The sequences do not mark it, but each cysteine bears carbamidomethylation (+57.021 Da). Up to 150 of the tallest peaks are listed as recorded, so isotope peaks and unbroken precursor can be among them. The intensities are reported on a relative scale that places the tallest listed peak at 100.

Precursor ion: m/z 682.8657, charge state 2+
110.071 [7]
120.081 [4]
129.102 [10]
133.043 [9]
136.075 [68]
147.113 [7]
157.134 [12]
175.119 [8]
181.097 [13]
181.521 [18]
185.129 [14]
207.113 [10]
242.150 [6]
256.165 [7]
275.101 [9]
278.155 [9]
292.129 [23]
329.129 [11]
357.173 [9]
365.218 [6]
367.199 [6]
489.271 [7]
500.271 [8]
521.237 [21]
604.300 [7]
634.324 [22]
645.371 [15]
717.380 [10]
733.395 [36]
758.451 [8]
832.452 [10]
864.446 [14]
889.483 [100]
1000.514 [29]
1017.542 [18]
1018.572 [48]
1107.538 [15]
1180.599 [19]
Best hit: LAYQGVVLNEMK
Confidence: confident, 99%
Next best: -
PTMs: none
Calculated monoisotopic mass: 1363.7170 Da
Error: -0.1 ppm
Share of listed intensity explained: 64%
Taxon: Toxoplasma gondii
Marked peaks: 147.113 y1, 278.155 y2, 521.237 y4, 634.324 y5, 733.395 y6, 367.199 y6^2, 832.452 y7, 889.483 y8, 1017.542 y9, 1180.599 y10, 185.129 b2, 129.102 y1-H2O, 1000.514 y9-NH3, 500.271 y9-H2O^2, 157.134 a2, 256.165 int(GVV), 292.129 int(YQ), 136.075 immonium Y

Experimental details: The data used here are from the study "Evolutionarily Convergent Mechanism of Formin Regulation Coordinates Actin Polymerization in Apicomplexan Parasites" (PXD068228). The sample was prepared from Toxoplasma gondii ME49. Sample conditions: strain: ME49; extract: in-gel tryptic digest. Digestion protease: trypsin. The mass spectrometer was Orbitrap Eclipse.